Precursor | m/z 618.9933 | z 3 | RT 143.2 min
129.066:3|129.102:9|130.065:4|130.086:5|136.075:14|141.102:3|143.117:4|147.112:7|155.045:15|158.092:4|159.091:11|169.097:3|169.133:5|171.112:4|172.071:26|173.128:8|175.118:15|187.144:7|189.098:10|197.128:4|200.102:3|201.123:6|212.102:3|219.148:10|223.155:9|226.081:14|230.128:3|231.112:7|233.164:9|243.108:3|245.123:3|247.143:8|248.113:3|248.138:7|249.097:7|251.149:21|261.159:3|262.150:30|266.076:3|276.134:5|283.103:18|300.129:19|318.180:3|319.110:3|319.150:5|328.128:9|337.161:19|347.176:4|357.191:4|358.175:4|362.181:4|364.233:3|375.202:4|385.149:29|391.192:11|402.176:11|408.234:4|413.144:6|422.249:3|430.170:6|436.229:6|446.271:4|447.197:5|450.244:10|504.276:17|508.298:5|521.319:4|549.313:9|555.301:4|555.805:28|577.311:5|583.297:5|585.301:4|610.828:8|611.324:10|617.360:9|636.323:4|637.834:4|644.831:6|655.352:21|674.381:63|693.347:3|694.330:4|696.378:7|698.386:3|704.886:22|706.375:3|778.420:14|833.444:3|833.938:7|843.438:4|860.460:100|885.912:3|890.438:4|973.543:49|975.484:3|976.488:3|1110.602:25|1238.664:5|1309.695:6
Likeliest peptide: GNQFVAQHLWGLLESR [99%]
Molecular formula: C84H127N25O23
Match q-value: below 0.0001
Species: Sparus aurata
What each peak is: 143.12: int VA-28, 155.05: b2-17, 158.09: y1-17, 159.09: immonium W, 171.11: int VA, 172.07: b2, 175.12: y1, 200.10: int AQ, 219.15: int FV-28, 223.16: int HL-28, 243.11: int NQ, 245.12: y2-17, 247.14: int FV, 248.14: int QF-28, 251.15: int HL, 262.15: y2, 276.13: int QF, 283.10: b3-17, 300.13: b3, 318.18: int FVA, 337.16: int AQH, 357.19: int LWG, 375.20: int QFV, 391.19: y3, 430.17: b4-17, 436.23: int VAQH, 447.20: b4, 450.24: int AQHL, 504.28: y4, 555.81: y9(2+), 610.83: y10-18(2+), 611.32: y10-17(2+), 617.36: y5, 655.35: y11(2+), 674.38: y6, 696.38: y12-17(2+), 704.89: y12(2+), 778.42: y13(2+), 833.44: y14-18(2+), 833.94: y14-17(2+), 843.44: y7-17, 860.46: y7, 973.54: y8, 1110.60: y9, 1238.66: y10, 1309.70: y11

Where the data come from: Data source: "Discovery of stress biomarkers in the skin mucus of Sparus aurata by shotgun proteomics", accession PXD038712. The sample material stems from Sparus aurata. The sample: material: skin mucus; treatment: hypoxia. Protein digestion was performed with trypsin. Run on Q Exactive.